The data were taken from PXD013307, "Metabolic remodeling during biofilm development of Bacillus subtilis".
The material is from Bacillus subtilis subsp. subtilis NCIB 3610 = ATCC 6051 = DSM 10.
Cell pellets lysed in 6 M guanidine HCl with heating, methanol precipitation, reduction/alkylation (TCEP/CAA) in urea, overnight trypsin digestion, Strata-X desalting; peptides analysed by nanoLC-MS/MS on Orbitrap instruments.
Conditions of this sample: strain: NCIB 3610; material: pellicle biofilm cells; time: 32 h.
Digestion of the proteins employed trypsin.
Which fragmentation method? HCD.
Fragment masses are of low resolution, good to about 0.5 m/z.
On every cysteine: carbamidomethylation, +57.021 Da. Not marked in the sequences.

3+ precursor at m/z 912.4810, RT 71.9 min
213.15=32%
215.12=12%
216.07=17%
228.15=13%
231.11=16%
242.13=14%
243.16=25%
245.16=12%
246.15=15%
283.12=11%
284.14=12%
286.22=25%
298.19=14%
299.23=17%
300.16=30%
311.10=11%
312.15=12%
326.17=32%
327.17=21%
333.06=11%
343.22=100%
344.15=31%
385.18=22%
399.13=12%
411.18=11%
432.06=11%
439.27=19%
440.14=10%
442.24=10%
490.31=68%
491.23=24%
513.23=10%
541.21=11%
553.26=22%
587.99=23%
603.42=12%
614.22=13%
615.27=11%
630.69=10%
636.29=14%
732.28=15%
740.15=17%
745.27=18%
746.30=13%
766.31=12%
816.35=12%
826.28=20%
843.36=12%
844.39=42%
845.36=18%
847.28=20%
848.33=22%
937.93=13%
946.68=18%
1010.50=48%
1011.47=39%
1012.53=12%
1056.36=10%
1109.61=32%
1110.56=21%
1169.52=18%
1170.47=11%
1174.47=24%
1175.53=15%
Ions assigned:
343.22  y3
490.31  y4
1010.50  y8
844.39  b9
1011.47  y8 iso1
1109.61  y9
326.17  y3-NH3
300.16  b3
243.16  b2
491.23  y4 iso1
1110.56  y9 iso1
1169.52  b12
845.36  b9 iso1
946.68  y16^2
732.28  y6
246.15  y2
228.15  y2-H2O
215.12  a2
603.42  y5
283.12  b3-NH3
541.21  b6
1170.47  b12 iso1
442.24  a5
Putative IDs:
* IQ[Deamidated]GIGAGFVPDILNTEVYDEIFPVK (fairly confident)
Mods: deamidation on Q2
Formula: C128H195N27O39
Cleavages seen: 12 of 24
Protein match: Cysteine synthase (cysK, P37887)
Location: 221-245
Observed mass: 2734.421 Da